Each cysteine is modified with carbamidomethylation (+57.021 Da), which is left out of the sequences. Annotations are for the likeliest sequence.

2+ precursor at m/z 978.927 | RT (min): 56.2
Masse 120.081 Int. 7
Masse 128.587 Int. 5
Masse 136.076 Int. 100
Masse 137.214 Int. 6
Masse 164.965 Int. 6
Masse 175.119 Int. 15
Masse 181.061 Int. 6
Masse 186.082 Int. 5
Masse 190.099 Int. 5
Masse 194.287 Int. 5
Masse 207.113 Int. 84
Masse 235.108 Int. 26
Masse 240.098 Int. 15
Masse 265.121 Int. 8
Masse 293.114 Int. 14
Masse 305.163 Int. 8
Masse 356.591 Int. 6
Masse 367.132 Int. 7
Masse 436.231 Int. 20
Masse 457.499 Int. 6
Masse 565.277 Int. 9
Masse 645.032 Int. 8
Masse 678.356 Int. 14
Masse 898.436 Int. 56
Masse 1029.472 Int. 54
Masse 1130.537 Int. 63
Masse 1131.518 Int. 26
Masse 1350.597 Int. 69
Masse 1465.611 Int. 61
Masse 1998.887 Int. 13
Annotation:
120.08  immonium F
136.08  immonium Y
175.12  y1+
207.11  a2+
235.11  b2+
293.11  internal YE
305.16  y2-NH3+
436.23  y3+
565.28  y4+
678.36  y5+
898.44  y7+
1029.47  y8+
1130.54  y9+
1350.60  y11+
Ranking: {"AYEQDGYTMGYLENFR": "very high, 99%"}
Intensity explained: 74%; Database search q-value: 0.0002; From protein: Flagellar hook protein FlgE (flgE, S5ZSP0); Neutral mass: 1955.839 Da

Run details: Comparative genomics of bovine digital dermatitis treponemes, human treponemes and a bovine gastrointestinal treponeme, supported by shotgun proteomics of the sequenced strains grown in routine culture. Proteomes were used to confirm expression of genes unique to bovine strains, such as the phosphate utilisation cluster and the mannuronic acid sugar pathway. Experimental condition: organism: Treponema pedis; material: cell pellet. The protease here was trypsin. The mass spectrometer was Q Exactive.